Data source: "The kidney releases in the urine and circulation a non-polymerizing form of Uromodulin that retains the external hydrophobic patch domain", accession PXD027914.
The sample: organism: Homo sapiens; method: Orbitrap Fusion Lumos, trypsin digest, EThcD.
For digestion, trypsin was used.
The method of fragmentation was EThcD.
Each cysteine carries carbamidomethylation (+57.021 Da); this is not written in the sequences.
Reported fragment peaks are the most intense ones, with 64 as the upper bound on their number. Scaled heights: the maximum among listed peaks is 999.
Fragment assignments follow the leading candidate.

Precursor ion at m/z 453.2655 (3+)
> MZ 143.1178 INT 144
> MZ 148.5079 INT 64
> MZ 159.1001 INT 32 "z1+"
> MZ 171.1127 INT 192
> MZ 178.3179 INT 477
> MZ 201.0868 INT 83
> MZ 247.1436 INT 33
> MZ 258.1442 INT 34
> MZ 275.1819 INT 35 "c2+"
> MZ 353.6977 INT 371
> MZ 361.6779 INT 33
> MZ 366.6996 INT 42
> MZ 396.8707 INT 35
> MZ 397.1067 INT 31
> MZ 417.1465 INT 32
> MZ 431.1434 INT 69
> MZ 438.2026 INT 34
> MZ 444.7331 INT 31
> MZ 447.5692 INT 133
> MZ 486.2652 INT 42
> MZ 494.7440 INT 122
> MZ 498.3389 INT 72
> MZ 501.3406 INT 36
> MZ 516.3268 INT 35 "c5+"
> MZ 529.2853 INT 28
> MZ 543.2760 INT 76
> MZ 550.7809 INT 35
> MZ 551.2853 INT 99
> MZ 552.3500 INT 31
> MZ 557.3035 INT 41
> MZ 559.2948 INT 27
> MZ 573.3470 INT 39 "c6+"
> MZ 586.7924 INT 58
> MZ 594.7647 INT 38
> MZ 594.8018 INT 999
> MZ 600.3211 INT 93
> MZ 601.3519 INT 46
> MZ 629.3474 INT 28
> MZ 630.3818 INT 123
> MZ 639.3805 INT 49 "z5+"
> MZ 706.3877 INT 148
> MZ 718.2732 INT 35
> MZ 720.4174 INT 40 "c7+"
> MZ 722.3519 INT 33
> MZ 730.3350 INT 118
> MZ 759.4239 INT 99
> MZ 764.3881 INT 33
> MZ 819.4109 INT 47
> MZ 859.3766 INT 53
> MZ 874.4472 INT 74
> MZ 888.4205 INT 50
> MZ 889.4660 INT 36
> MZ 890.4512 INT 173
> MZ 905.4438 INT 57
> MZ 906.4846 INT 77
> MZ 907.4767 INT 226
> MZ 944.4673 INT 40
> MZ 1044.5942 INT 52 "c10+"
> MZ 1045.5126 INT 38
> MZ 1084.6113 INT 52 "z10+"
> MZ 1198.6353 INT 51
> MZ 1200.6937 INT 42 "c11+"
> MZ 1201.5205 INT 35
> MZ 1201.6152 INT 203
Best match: RTALGGFVPQRR
Match probability: 0.90
Runners-up: n/a
PTMs: none
Molecular formula: C59H100N22O15
Theoretical neutral mass: 1356.7739 Da
Backbone bonds with an ion: 6 of 11
Stretches of unproven order: R1-T2, A3-G5, V8-Q10